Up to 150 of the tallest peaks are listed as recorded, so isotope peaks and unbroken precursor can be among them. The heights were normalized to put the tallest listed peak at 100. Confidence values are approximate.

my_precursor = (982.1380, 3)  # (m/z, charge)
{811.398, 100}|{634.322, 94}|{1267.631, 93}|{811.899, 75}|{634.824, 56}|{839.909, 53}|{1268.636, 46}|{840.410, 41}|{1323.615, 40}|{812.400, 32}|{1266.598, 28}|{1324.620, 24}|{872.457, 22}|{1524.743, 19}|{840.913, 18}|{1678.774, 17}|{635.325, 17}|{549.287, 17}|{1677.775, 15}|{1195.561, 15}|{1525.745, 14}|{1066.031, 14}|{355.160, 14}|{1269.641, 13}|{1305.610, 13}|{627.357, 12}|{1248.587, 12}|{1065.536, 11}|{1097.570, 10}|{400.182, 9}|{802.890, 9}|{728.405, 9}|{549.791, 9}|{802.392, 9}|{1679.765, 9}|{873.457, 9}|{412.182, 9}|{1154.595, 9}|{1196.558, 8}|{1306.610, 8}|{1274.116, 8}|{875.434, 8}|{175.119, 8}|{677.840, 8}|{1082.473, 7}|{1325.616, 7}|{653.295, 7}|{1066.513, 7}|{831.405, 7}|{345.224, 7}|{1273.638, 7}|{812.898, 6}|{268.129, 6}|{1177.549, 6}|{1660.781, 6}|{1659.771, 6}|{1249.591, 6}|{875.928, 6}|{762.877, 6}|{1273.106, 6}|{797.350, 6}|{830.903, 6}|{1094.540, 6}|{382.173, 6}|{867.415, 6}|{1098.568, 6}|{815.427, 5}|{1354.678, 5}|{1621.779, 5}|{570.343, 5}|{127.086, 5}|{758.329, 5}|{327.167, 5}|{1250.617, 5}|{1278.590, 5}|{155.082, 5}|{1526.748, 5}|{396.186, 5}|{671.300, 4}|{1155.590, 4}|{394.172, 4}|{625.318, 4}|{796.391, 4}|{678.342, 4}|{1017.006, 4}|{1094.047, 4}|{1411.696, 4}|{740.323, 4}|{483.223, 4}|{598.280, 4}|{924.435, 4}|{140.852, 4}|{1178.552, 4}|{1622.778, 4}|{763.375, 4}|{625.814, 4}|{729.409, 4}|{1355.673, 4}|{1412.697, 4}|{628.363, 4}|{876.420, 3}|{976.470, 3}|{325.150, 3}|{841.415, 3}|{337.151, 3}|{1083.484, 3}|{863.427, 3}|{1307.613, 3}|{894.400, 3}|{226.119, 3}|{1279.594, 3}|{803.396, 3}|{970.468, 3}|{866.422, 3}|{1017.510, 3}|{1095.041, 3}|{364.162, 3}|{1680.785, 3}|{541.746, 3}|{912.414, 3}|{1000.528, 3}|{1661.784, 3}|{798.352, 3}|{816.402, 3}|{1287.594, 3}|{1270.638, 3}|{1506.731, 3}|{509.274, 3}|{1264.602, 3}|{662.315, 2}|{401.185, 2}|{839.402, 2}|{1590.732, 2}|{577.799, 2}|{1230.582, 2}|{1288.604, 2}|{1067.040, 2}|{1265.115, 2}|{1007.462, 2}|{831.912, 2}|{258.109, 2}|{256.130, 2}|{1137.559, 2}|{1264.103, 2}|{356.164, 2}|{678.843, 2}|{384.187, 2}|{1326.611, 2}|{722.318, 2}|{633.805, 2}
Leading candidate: GPTGSP(+15.99)GTSGPP(+15.99)GLAGPP(+15.99)GSP(+15.99)GPQGSTGPQGIR (favoured)
Precursor neutral mass: 2943.392 Da
What each peak is: {"175.119": "y1 +R", "345.224": "y3 +GI", "570.343": "y5 +PQ", "627.357": "y6 +G", "728.405": "y7 +T", "815.427": "y8 +S", "872.457": "y9 +G", "1000.528": "y10 +Q", "1097.570": "y11 +P", "549.287": "y11++", "1154.595": "y12 +G", "577.799": "y12++", "1267.631": "y13 +P(+15.99)", "634.322": "y13++", "1354.678": "y14 +S", "677.840": "y14++", "1411.696": "y15 +G", "1524.743": "y16 +P(+15.99)", "762.877": "y16++", "1621.779": "y17 +P", "811.398": "y17++", "839.909": "y18++ +G", "875.434": "y19++ +A", "1017.006": "y22++ +P(+15.99)GL", "1065.536": "y23++ +P", "1094.047": "y24++ +G", "1137.559": "y25++ +S", "1273.106": "y28++ +P(+15.99)GT", "155.082": "b2 +GP", "256.130": "b3 +T", "400.182": "b5 +GS", "671.300": "b8 +P(+15.99)GT", "758.329": "b9 +S", "912.414": "b11 +GP", "1082.473": "b13 +P(+15.99)G", "1195.561": "b14 +L", "1266.598": "b15 +A", "1323.615": "b16 +G", "1590.732": "b19 +PP(+15.99)G", "1677.775": "b20 +S", "1250.617": "y13-NH3", "625.318": "y13-H2O++", "1506.731": "y16-H2O", "802.392": "y17-H2O++", "830.903": "y18-H2O++", "831.405": "y18-NH3++", "866.422": "y19-H2O++", "1264.103": "y28-H2O++", "382.173": "b5-H2O", "653.295": "b8-H2O", "740.323": "b9-H2O", "797.350": "b10-H2O", "894.400": "b11-H2O", "1177.549": "b14-H2O", "1248.587": "b15-H2O", "1305.610": "b16-H2O", "1659.771": "b20-H2O", "127.086": "a2", "976.470": "precursor-NH3+++", "226.119": "internal-PQ", "258.109": "internal-GSP(+15.99)", "268.129": "internal-GPP(+15.99)", "325.150": "internal-GPP(+15.99)G", "355.160": "internal-SGPP(+15.99)", "384.187": "internal-TGPQ", "396.186": "internal-P(+15.99)GPQ", "509.274": "internal-PP(+15.99)GLAG", "356.164": "internal-SGPP(+15.99) isotope", "401.185": "b5 isotope", "549.791": "y11++ isotope", "625.814": "y13-H2O++ isotope", "628.363": "y6 isotope", "634.824": "y13++ isotope", "635.325": "y13++ 2nd isotope", "678.342": "y14++ isotope", "678.843": "y14++ 2nd isotope", "729.409": "y7 isotope", "763.375": "y16++ isotope", "798.352": "b10-H2O isotope", "802.890": "y17-H2O++ isotope", "803.396": "y17-H2O++ 2nd isotope", "811.899": "y17++ isotope", "812.400": "y17++ 2nd isotope", "812.898": "y17++ 3rd isotope", "831.912": "y18-NH3++ isotope", "840.410": "y18++ isotope", "840.913": "y18++ 2nd isotope", "841.415": "y18++ 3rd isotope", "873.457": "y9 isotope", "875.928": "y19++ isotope", "1017.510": "y22++ isotope", "1066.031": "y23++ isotope", "1083.484": "b13 isotope", "1094.540": "y24++ isotope", "1095.041": "y24++ 2nd isotope", "1098.568": "y11 isotope", "1155.590": "y12 isotope", "1178.552": "b14-H2O isotope", "1196.558": "b14 isotope", "1249.591": "b15-H2O isotope", "1264.602": "y28-H2O++ isotope", "1265.115": "y28-H2O++ 2nd isotope", "1268.636": "y13 isotope", "1269.641": "y13 2nd isotope", "1270.638": "y13 3rd isotope", "1306.610": "b16-H2O isotope", "1307.613": "b16-H2O 2nd isotope", "1324.620": "b16 isotope", "1325.616": "b16 2nd isotope", "1326.611": "b16 3rd isotope", "1355.673": "y14 isotope", "1412.697": "y15 isotope", "1525.745": "y16 isotope", "1526.748": "y16 2nd isotope", "1622.778": "y17 isotope", "1660.781": "b20-H2O isotope", "1661.784": "b20-H2O 2nd isotope", "1678.774": "b20 isotope", "1679.765": "b20 2nd isotope"}

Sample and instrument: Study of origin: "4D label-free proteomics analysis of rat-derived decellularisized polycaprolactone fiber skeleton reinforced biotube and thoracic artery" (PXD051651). The sample analysed here came from Rattus norvegicus. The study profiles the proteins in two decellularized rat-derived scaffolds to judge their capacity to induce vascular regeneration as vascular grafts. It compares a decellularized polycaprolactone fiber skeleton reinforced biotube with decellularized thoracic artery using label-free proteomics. Conditions of this sample: material: decellularized polycaprolactone fiber reinforced biotube. The protein sample was treated with trypsin for digestion. Fragment spectra were generated by HCD and measured on Orbitrap Fusion.